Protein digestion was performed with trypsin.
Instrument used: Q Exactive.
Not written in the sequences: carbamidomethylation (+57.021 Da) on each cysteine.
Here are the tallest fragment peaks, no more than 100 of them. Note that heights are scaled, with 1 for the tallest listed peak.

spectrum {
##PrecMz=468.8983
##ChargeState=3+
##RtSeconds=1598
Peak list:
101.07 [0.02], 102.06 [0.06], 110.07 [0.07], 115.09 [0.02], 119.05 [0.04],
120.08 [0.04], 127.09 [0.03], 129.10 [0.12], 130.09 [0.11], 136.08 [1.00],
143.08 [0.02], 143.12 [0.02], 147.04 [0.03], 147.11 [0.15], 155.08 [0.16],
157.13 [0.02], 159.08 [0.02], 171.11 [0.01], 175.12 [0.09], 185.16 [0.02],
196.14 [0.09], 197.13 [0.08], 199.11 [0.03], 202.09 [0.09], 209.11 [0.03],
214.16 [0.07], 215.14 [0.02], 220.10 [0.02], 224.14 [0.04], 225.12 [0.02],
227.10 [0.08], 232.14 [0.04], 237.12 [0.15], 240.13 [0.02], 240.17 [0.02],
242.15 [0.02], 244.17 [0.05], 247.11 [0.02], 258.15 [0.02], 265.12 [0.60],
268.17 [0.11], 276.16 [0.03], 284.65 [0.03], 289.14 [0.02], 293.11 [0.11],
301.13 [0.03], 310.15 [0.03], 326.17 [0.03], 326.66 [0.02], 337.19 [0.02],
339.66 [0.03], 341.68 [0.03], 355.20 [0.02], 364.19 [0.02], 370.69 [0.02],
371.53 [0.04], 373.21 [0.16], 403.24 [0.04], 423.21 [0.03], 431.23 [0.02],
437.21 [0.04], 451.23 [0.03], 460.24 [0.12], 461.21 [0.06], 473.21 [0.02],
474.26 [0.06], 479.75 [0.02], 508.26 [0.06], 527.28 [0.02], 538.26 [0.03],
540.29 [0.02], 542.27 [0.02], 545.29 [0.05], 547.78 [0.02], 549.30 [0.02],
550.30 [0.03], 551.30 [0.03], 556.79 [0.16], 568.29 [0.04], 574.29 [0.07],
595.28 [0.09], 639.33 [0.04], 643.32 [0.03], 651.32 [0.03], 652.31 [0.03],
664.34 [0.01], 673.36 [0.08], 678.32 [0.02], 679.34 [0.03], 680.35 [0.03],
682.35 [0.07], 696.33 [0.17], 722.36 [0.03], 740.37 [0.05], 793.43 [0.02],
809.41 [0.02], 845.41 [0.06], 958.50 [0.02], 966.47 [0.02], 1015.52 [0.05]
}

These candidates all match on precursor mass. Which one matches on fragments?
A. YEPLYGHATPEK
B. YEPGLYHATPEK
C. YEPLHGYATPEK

Choice B (YEPGLYHATPEK).

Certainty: 0.99
Ion assignments: 102.06 -> Imm-E, 110.07 -> Imm-H, 127.09 -> int(PG-CO), 129.10 -> y1-H2O, 130.09 -> y1-NH3, 136.08 -> Imm-Y, 143.12 -> int(GL-CO), 147.11 -> y1, 155.08 -> int(PG), 171.11 -> int(GL), 199.11 -> int(TP), 227.10 -> int(EP), 258.15 -> y2-H2O, 265.12 -> a2, 268.17 -> int(PGL), 276.16 -> y2, 293.11 -> b2, 301.13 -> int(YH), 310.15 -> int(HAT), 341.68 -> y6 2+, 355.20 -> y3-H2O, 371.53 -> y10 3+, 373.21 -> y3, 423.21 -> y7 2+, 431.23 -> int(PGLY), 473.21 -> int(YHAT), 474.26 -> y4, 479.75 -> y8 2+, 508.26 -> y9 2+, 527.28 -> y5-H2O, 545.29 -> y5, 547.78 -> y10-H2O 2+, 556.79 -> y10 2+, 568.29 -> int(PGLYH), 639.33 -> int(PGLYHA), 664.34 -> y6-H2O, 682.35 -> y6, 845.41 -> y7, 958.50 -> y8, 1015.52 -> y9